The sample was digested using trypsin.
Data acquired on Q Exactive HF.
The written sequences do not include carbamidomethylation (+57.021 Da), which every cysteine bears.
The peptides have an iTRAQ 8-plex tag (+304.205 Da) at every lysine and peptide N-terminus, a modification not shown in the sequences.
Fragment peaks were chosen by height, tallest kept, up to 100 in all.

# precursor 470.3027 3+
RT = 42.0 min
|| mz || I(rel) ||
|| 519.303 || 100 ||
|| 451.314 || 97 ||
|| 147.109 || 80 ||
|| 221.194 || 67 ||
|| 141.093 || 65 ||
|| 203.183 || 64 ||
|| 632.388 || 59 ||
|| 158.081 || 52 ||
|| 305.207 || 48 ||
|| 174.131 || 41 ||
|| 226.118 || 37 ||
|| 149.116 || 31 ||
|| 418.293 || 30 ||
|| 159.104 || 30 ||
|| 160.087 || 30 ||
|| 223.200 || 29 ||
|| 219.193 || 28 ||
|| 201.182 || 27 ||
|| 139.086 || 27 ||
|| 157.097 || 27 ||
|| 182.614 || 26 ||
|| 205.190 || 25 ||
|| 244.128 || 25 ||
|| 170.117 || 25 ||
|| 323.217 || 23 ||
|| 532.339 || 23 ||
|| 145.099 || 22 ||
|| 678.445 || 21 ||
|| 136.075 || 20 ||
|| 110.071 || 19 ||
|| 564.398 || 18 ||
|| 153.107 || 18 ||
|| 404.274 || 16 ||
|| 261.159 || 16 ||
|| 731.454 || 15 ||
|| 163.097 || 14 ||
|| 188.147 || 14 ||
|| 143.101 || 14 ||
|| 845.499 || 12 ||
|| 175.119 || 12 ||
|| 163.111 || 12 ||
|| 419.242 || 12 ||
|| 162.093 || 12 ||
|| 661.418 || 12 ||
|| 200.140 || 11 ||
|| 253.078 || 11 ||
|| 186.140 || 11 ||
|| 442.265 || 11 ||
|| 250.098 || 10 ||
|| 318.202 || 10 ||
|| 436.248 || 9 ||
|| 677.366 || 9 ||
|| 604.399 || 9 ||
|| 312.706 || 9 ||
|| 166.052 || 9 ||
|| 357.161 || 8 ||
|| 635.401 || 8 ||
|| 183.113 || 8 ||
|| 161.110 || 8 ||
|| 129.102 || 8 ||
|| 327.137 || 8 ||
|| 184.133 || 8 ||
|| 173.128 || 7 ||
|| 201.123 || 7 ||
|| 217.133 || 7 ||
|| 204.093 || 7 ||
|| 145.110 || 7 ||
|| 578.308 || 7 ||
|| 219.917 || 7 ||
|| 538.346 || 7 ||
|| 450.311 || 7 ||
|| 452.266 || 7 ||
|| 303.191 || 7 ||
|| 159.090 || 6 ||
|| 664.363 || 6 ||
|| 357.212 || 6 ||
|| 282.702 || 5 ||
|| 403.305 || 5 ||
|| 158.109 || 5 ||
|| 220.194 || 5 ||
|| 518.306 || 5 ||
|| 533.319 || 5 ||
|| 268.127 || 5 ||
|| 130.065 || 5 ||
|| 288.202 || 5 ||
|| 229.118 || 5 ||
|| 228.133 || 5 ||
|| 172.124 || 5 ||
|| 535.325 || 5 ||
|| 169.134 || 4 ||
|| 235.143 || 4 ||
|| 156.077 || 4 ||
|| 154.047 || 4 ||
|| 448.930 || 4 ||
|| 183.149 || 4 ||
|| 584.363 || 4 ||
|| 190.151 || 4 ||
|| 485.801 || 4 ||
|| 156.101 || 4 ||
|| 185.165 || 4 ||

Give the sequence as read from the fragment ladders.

The precursor, m/z 470.3027 with charge state 3+, has neutral mass 1407.886 Da.

y ladder, read from the C-terminal end, beginning with water plus a proton (19.018):
y1 451.314: +432.296 = K(+304.21)
y2 564.398: +113.084 = L/I
y3 678.445: +114.047 = N
From the last y ion to the whole peptide (MH+): 730.45 = unidentified residues

From a start of one proton (1.007), the b ions read from the N-terminal end:
b1 404.274: +403.267 = V with the terminal +304.21
b2 519.303: +115.029 = D
b3 632.388: +113.085 = L/I
b4 731.454: +99.066 = V
b5 845.499: +114.045 = N
From the last b ion to the whole peptide (MH+ - H2O): 545.38 = a gap that fits K(+304.21) + L/I (order open)

The match is VDLVNLK (calculated mass 1407.891 Da). The steps do not tell L from I, so the letters chosen there are not shown by the ladders.

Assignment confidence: 0.95
Fragment ions: 451.314 -> y(1) +K, 564.398 -> y(2) +L, 282.702 -> y(2)++, 678.445 -> y(3) +N, 404.274 -> b(1) +V, 519.303 -> b(2) +D, 632.388 -> b(3) +L, 731.454 -> b(4) +V, 845.499 -> b(5) +N, 661.418 -> y(3)-NH3, 604.399 -> a(3)